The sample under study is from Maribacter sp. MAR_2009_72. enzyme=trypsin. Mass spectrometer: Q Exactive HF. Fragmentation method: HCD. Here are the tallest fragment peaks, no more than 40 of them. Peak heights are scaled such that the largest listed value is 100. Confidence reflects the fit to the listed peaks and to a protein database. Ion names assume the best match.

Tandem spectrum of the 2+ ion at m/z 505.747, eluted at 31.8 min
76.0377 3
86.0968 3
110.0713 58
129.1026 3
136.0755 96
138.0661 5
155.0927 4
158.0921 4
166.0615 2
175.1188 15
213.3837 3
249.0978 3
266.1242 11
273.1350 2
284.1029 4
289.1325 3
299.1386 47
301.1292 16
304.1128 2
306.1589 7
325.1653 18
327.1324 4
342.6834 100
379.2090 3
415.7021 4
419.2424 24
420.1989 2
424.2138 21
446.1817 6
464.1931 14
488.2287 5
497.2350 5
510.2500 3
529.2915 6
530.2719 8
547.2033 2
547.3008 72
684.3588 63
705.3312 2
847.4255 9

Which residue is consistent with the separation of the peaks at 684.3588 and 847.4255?
The observed gap, 163.0667, agrees with the residue mass of tyrosine (Y), 163.0633.

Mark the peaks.
y1 +R (175.1188) | y2 +M (306.1589) | y3 +L (419.2424) | y4 +Q (547.3008) | y5 +H (684.3588) | y5^2 (342.6834) | y6 +Y (847.4255) | y6^2 (424.2138) | b2 +YY (327.1324) | b3 +H (464.1931) | b5 +QL (705.3312) | y1-NH3 (158.0921) | y2-NH3 (289.1325) | y4-H2O (529.2915) | y4-NH3 (530.2719) | y6-NH3^2 (415.7021) | b3-H2O (446.1817) | a2 (299.1386) | prec-NH3^2 (497.2350) | int HQ (266.1242) | int YH-CO (273.1350) | int YH (301.1292) | int HQL (379.2090) | int HQLM (510.2500) | Imm-L/I (86.0968) | Imm-H (110.0713) | Imm-Y (136.0755)

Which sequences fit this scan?
YYHQLMR
ID confidence: confident
Could also be: n/a